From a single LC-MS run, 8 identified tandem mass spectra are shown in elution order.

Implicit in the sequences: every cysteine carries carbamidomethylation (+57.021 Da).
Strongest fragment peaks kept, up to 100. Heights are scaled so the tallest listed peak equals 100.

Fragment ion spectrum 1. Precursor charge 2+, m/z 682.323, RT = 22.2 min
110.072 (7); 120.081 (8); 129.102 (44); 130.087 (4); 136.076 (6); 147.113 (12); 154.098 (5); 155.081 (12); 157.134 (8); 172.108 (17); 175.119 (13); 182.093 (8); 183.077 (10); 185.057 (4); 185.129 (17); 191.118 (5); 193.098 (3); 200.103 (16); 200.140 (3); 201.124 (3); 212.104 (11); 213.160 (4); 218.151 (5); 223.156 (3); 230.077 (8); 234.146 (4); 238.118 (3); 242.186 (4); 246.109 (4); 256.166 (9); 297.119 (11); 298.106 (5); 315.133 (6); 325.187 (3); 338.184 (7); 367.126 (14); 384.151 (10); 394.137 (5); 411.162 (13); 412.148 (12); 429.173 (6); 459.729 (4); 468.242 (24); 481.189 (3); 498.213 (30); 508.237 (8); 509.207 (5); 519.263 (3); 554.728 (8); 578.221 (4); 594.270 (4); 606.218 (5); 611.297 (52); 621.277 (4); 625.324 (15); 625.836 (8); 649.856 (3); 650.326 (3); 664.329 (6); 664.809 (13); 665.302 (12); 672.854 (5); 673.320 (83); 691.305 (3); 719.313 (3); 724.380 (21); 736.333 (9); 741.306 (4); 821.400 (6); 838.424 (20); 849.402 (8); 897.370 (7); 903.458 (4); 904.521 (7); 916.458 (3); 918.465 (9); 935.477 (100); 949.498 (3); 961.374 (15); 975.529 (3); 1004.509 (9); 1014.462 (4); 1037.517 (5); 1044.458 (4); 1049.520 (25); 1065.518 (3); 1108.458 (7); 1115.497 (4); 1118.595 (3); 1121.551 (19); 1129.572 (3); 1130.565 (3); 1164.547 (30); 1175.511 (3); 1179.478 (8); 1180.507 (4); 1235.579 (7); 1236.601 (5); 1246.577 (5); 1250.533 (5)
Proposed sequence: QADNPNIICYR (0.99)
Mods: only the fixed ones | Elemental formula: C57H90N18O19S | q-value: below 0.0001 | Order not fixed by the main ion series: none
Peak identities:
136.076,Y immonium
172.108,a2
175.119,y1
182.093,b2-H2O
183.077,b2-NH3
200.103,b2
212.104,internal NP
230.077,internal DN
297.119,b3-H2O
298.106,b3-NH3
315.133,b3
325.187,internal PNI
338.184,y2
411.162,b4-H2O
412.148,b4-NH3
429.173,b4
459.729,y7-NH3(2+)
468.242,y7(2+)
481.189,y3-NH3
498.213,y3
594.270,y4-NH3
611.297,y4
673.320,p-H2O(2+)
724.380,y5
736.333,b7-NH3
821.400,y6-NH3
838.424,y6
935.477,y7
1049.520,y8
1164.547,y9
1235.579,y10

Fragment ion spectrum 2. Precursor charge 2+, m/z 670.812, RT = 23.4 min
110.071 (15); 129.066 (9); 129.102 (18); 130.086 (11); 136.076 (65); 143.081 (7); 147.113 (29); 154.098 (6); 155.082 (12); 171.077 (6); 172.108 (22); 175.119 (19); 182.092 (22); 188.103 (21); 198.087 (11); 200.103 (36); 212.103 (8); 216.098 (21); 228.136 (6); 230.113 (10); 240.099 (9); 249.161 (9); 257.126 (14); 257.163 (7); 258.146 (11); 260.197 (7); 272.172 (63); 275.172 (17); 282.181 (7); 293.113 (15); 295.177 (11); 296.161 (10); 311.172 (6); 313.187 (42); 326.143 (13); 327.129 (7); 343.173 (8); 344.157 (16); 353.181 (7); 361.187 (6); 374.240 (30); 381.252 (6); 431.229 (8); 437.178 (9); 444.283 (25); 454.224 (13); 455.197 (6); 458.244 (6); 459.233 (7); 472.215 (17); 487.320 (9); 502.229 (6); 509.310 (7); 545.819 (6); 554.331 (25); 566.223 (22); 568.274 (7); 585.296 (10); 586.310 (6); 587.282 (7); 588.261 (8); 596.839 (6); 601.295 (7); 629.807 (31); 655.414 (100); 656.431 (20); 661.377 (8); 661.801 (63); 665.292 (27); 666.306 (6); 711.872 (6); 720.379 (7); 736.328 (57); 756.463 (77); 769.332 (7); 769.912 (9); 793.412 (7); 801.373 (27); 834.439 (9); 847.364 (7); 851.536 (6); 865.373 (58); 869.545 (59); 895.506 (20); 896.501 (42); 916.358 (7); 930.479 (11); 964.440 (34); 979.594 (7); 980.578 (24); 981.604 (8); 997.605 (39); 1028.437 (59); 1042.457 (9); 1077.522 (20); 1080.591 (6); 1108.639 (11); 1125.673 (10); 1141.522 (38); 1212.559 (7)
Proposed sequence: QALYEAVEM[+15.9949]DR (0.99)
Mods: oxidation on M9 | Elemental formula: C56H89N15O21S | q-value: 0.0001 | Order not fixed by the main ion series: M9-D10
Peak identities:
136.076,Y immonium
172.108,a2
175.119,y1
182.092,b2-H2O
200.103,b2
295.177,b3-H2O
296.161,b3-NH3
313.187,b3
437.178,y3
458.244,b4-H2O
502.229,y4-CH4SO
566.223,y4
587.282,b5-H2O
588.261,b5-NH3
601.295,y5-CH4SO
661.801,p-H2O(2+)
665.292,y5
736.328,y6
801.373,y7-CH4SO
847.364,y7-H2O
865.373,y7
964.440,y8-CH4SO
1028.437,y8
1077.522,y9-CH4SO
1141.522,y9
1212.559,y10

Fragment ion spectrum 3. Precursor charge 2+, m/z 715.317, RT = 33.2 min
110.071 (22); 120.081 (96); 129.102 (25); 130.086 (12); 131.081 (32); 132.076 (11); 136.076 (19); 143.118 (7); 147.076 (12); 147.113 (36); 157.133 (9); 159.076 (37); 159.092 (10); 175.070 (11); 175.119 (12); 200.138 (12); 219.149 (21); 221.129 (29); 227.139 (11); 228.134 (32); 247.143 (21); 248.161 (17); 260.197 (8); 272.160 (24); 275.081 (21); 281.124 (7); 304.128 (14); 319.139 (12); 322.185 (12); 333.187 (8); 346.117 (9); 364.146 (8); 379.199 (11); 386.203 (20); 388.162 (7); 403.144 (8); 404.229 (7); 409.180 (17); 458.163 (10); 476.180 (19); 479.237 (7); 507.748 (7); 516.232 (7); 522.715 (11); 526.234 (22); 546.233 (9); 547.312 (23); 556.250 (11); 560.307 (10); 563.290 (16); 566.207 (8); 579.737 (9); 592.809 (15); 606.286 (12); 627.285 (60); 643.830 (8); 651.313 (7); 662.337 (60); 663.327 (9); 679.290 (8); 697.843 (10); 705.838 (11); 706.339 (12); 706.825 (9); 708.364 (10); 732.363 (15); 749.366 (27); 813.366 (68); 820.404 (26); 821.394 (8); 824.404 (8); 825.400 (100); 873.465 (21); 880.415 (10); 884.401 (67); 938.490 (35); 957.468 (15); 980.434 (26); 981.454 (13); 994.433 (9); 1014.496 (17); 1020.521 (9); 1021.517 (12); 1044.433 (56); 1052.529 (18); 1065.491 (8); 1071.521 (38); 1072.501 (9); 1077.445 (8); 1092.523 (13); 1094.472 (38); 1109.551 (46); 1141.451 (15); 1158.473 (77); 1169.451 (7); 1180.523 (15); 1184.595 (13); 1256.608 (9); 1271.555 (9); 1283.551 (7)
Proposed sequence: SAINCAWTM[+15.9949]MTK (0.90); else SAINCAWTMM[+15.9949]TK (0.05)
Same sequence; the site is what is uncertain.
Mods: oxidation on M9 | Elemental formula: C59H96N16O19S3 | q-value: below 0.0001 | Order not fixed by the main ion series: S1-A2
Peak identities for the first candidate:
129.102,y1-H2O
130.086,y1-NH3
131.081,a2
147.113,y1
159.076,b2
159.092,W immonium
248.161,y2
272.160,b3
346.117,internal NCA
379.199,y3
386.203,b4
388.162,internal INC
522.715,y8(2+)
526.234,y4
546.233,b5
566.207,internal WTM[+15.9949]M
579.737,y9(2+)
627.285,y5
749.366,y6-CH4SO
813.366,y6
820.404,y7-CH4SO
884.401,y7
980.434,y8-CH4SO
1044.433,y8
1094.472,y9-CH4SO
1141.451,y9-NH3
1158.473,y9
1271.555,y10

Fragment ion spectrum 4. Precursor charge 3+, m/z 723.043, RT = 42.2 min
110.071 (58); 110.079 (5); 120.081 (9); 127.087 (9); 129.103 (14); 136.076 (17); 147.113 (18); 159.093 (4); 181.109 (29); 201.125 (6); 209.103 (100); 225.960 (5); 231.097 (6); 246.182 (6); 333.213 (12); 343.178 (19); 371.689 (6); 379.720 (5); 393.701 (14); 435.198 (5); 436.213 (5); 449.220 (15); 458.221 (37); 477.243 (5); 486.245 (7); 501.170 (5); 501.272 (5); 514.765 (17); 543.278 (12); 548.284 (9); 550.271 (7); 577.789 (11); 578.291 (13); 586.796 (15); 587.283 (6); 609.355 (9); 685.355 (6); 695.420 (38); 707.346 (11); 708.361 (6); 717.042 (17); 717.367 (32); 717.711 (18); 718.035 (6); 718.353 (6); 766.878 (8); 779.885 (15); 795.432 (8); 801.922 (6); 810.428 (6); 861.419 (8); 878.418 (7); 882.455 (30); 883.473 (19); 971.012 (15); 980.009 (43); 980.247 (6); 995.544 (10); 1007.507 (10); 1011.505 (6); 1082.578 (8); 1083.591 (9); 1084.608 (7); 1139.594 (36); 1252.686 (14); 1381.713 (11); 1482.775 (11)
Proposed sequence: HAPEIHTELGSLSGEYLSVK (0.99)
Mods: none | Elemental formula: C96H151N25O32 | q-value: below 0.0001 | Order not fixed by the main ion series: H1-A2, P3-E4, G14-E15
Peak identities:
110.071,H immonium
129.103,y1-H2O
136.076,Y immonium
147.113,y1
181.109,a2
201.125,internal SL
209.103,b2
231.097,internal TE
246.182,y2
333.213,y3
343.178,b6(2+)
393.701,b7(2+)
435.198,b4
449.220,b8-H2O(2+)
458.221,b8(2+)
514.765,b9(2+)
543.278,b10(2+)
548.284,b5
577.789,b11-H2O(2+)
578.291,b11-H2O(2+) isotope
586.796,b11(2+)
609.355,y5
685.355,b6
717.042,p-H2O(3+)
717.367,p-NH3(3+)
779.885,b15(2+)
795.432,y7
810.428,y15(2+)
861.419,b16(2+)
882.455,y8
971.012,y18-H2O(2+)
980.009,y18(2+)
995.544,y9
1082.578,y10
1139.594,y11
1252.686,y12
1381.713,y13
1482.775,y14

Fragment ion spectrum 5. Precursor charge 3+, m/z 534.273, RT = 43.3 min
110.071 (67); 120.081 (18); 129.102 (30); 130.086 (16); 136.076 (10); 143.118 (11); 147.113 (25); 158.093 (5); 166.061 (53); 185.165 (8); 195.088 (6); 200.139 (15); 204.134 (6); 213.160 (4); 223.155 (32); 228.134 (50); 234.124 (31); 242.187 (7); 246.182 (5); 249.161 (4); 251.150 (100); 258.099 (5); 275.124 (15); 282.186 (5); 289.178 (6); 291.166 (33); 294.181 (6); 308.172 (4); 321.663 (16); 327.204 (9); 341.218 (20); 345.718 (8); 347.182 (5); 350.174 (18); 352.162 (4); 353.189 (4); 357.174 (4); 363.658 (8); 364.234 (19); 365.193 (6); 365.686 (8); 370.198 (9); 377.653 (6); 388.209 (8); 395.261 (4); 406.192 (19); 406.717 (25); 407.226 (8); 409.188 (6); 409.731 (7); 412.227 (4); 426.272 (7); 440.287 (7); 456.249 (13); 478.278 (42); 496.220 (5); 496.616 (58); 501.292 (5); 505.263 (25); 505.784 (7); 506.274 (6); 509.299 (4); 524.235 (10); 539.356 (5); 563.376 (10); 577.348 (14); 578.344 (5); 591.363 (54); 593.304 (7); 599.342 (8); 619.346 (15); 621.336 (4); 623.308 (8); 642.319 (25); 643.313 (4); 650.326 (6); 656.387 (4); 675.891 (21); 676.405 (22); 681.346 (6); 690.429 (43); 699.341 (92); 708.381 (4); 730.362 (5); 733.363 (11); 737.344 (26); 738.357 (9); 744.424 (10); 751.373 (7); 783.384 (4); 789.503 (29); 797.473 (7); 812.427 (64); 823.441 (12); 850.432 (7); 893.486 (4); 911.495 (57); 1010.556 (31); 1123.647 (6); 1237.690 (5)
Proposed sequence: HINLDGTINVDDFK (0.99)
Mods: none | Elemental formula: C70H109N19O24 | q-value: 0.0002 | Order not fixed by the main ion series: H1-I2
Peak identities:
110.071,H immonium
120.081,F immonium
129.102,y1-H2O
130.086,y1-NH3
147.113,y1
223.155,a2
251.150,b2
294.181,y2
327.204,internal INV
341.218,internal INL
347.182,b3-H2O
365.193,b3
456.249,internal INLD
478.278,b4
524.235,y4
593.304,b5
623.308,y5
650.326,b6
733.363,b7-H2O
737.344,y6
751.373,b7
850.432,y7

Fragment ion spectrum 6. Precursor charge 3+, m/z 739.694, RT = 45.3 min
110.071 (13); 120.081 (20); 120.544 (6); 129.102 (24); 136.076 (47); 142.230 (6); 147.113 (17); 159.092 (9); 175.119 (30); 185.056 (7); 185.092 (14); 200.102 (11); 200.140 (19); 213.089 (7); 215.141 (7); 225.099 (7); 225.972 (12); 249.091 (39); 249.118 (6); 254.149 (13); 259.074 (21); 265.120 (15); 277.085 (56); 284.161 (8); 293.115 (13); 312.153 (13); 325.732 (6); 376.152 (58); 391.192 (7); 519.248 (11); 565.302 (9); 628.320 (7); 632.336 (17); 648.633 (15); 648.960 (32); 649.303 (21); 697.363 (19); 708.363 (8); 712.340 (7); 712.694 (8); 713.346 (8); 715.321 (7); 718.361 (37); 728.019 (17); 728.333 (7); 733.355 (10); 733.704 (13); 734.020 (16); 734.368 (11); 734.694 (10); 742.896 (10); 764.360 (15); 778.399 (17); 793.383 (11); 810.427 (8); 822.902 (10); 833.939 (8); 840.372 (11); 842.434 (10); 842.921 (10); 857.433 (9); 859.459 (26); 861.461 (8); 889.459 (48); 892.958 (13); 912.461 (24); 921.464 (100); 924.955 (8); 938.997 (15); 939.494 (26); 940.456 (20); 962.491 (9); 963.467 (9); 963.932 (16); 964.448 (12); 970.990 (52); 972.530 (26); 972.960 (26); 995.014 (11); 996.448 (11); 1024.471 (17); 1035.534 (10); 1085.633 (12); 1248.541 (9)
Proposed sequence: M[+15.9949]EVGTQAM[+15.9949]DHLINILQTDR (0.99)
Mods: oxidation on M1 and oxidation on M8 | Elemental formula: C91H153N27O33S2 | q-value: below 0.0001 | Order not fixed by the main ion series: A7-H10, N13-I14
Peak identities:
110.071,H immonium
175.119,y1
200.102,internal QA
249.091,a2
259.074,b2-H2O
277.085,b2
312.153,b3-CH4SO
376.152,b3
391.192,y3
519.248,y4
632.336,y5
715.321,b7-H2O
718.361,p-CH4SO(3+)
734.020,p-NH3(3+)
734.368,y12-NH3(2+)
778.399,y13(2+)
793.383,b14(2+)
810.427,y14-CH4SO(2+)
842.434,y14(2+)
859.459,y7
889.459,y16-CH4SO(2+)
892.958,y15(2+)
912.461,y16-H2O(2+)
921.464,y16(2+)
938.997,y17-CH4SO(2+)
939.494,y17-CH4SO(2+) isotope
962.491,y17-NH3(2+)
964.448,b17(2+)
970.990,y17(2+)
972.530,y8
1035.534,y18(2+)
1085.633,y9

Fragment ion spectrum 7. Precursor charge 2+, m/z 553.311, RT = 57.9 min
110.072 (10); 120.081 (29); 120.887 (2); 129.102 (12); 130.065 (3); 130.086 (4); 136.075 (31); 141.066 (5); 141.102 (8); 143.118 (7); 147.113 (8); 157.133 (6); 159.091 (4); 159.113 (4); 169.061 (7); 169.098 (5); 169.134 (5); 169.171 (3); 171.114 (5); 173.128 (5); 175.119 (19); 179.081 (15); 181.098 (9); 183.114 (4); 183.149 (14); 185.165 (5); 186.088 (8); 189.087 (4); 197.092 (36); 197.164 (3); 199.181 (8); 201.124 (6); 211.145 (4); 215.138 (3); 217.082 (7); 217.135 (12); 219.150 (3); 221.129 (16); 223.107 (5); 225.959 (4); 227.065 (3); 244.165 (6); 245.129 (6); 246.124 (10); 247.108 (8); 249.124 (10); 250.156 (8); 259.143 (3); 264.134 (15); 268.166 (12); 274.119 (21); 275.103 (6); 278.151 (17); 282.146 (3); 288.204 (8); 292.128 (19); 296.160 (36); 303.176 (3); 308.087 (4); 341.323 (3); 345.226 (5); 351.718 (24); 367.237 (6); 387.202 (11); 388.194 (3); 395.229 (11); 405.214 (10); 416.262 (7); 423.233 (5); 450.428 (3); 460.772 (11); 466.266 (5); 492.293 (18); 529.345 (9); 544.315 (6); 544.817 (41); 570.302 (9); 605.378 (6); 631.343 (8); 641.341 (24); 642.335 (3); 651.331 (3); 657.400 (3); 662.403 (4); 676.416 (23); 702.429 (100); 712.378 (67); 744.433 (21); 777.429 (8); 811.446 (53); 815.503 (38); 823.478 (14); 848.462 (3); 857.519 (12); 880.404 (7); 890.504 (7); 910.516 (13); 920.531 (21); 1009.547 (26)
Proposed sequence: ANPFFILQR (0.90)
Mods: none | Elemental formula: C53H80N14O12 | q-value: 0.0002 | Order not fixed by the main ion series: A1-N2
Peak identities:
120.081,F immonium
169.061,b2-NH3
175.119,y1
186.088,b2
303.176,y2
416.262,y3
460.772,y7(2+)
529.345,y4
676.416,y5
823.478,y6
920.531,y7

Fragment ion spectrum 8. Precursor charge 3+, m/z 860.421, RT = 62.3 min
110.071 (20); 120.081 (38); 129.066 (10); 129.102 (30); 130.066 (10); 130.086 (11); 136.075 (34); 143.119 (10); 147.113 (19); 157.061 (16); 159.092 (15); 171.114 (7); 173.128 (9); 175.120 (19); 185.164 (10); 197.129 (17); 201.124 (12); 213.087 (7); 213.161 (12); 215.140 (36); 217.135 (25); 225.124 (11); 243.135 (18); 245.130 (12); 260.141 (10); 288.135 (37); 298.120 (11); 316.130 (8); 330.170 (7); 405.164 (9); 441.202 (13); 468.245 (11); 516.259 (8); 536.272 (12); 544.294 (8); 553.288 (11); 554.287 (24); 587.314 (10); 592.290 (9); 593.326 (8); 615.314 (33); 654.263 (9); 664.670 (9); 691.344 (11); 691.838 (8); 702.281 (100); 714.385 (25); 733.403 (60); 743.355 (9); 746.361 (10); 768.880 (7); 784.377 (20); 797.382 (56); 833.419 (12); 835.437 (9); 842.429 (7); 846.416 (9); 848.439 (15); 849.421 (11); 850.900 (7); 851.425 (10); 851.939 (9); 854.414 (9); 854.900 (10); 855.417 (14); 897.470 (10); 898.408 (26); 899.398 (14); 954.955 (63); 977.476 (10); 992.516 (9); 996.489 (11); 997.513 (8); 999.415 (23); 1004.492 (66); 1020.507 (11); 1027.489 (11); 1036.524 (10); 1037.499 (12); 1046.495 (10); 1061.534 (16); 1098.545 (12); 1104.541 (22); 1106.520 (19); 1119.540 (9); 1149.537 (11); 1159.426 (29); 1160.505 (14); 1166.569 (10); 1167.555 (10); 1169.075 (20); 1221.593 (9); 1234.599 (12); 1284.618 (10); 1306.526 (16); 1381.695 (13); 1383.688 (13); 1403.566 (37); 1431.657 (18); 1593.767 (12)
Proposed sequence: EIESLVLSDPDFKEEDPNFLSR (0.99)
Mods: none | Elemental formula: C114H175N27O41 | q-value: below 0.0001 | Order not fixed by the main ion series: E1-I2, S4-L5, P10-D11, P17-S21
Peak identities:
120.081,F immonium
175.120,y1
215.140,a2
225.124,b2-H2O
243.135,b2
245.130,y2-NH3
330.170,internal IES
441.202,b4-H2O
554.287,b5-H2O
691.344,y11(2+)
733.403,y6
797.382,y13(2+)
848.439,y7
854.414,p-H2O(3+)
854.900,y14(2+)
898.408,y15(2+)
954.955,y16(2+)
977.476,y8
1004.492,y17(2+)
1104.541,y19(2+)
1106.520,y9
1169.075,y20(2+)
1234.599,y10
1381.695,y11
1593.767,y13

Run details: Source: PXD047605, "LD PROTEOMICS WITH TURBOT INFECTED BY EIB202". Source species: Scophthalmus maximus. Sample details: material: liver lipid droplets; time: 48 hours post-injection; treatment: PBS injection (control). Digestion of the proteins employed trypsin. The spectra come from Q Exactive HF, and fragmentation was by HCD.